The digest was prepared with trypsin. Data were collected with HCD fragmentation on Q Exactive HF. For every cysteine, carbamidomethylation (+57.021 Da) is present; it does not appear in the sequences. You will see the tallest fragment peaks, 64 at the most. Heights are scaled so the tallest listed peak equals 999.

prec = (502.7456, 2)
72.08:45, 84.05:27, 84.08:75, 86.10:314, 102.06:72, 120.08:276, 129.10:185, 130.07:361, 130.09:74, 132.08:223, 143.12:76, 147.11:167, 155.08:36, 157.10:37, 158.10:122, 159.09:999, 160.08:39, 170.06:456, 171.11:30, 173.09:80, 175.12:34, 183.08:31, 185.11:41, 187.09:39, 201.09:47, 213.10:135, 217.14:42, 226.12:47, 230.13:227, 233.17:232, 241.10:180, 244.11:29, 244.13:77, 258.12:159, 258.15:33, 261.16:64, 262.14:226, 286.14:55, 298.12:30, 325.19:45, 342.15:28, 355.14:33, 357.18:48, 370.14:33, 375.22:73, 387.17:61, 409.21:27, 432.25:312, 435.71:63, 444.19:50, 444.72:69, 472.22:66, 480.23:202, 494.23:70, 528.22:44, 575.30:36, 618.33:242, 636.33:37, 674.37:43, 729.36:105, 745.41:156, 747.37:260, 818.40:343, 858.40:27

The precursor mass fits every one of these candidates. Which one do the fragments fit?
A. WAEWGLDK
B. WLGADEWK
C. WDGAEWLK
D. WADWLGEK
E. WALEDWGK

Option: A; peptide: WAEWGLDK.

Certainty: confident, 99%
Ions assigned: 84.05 E-H2O immonium, 84.08 K-NH3 immonium, 86.10 L/I immonium, 102.06 E immonium, 129.10 y(1)-H2O, 130.09 y(1)-NH3, 143.12 GL-CO internal, 147.11 y(1), 159.09 W immonium, 171.11 GL internal, 173.09 AE-CO internal, 183.08 AE-H2O internal, 201.09 AE internal, 230.13 a(2), 244.11 WG internal, 244.13 y(2)-H2O, 258.12 b(2), 262.14 y(2), 286.14 GLD internal, 375.22 y(3), 387.17 b(3), 432.25 y(4), 444.19 AEWG internal, 472.22 WGLD internal, 494.23 precursor-NH3 2+, 618.33 y(5), 729.36 y(6)-H2O, 747.37 y(6), 818.40 y(7)